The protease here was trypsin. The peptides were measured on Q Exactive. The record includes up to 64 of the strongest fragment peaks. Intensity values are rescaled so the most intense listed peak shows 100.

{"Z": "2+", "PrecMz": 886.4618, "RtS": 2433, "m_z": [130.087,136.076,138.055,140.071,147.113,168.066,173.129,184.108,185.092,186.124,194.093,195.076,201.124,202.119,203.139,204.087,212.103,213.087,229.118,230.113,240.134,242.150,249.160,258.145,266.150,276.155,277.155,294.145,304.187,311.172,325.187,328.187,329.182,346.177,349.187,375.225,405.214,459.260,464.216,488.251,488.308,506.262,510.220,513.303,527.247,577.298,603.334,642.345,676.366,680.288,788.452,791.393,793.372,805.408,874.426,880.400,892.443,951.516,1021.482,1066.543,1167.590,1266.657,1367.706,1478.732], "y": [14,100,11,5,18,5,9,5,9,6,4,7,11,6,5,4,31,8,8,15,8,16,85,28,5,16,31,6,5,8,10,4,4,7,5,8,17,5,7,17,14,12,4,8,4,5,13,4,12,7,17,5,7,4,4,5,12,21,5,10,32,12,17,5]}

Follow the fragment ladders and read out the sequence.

The precursor at m/z 886.4618 with charge 2+ has a neutral mass of 1770.909 Da.

With water plus a proton (19.018) as the starting point, the y ladder from the C-terminus reads:
y1 147.113: +128.095 = K
y2 276.155: +129.042 = E
y3 375.225: +99.070 = V
y4 488.308: +113.083 = L/I
y5 603.334: +115.026 = D
y7 788.452: +185.118 = possibly G + K
y8 951.516: +163.064 = Y
y9 1066.543: +115.027 = D
y10 1167.590: +101.047 = T
y11 1266.657: +99.067 = V
y12 1367.706: +101.049 = T
Last y -> MH+ (whole peptide): 404.21 = an open gap

b ladder (N-terminus first), start = proton (1.007):
b2 277.155: +276.148 = possibly L/I + Y
b3 405.214: +128.059 = Q
b4 506.262: +101.048 = T

Reading, N- to C-terminus: <276.148>QTVTDY<185.118>DLVEK (unresolved stretches are given as masses). L is written for L/I.

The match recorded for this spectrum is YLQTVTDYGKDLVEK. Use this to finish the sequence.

276.148 = YL (calculated 276.147)
185.118 = GK (calculated 185.116)
Peptide mass: 1770.904 Da (calculated).

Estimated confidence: secure, 99%
Fragment matches: y1-NH3 130.087, imm Y 136.076, y1 147.113, internal TV-CO 173.129, internal GK 186.124, internal TV 201.124, internal QT-CO 202.119, internal QT-H2O 212.103, internal DL 229.118, internal QT 230.113, internal LQ 242.150, a2 249.160, y2-H2O 258.145, y2 276.155, b2 277.155, internal QTV-H2O 311.172, internal DLV 328.187, internal QTV 329.182, internal YGK 349.187, y3 375.225, b3 405.214, internal DYGK 464.216, b4-H2O 488.251, y4 488.308, b4 506.262, y5 603.334, y7 788.452, y8 951.516, y9 1066.543, y10 1167.590, y11 1266.657, y12 1367.706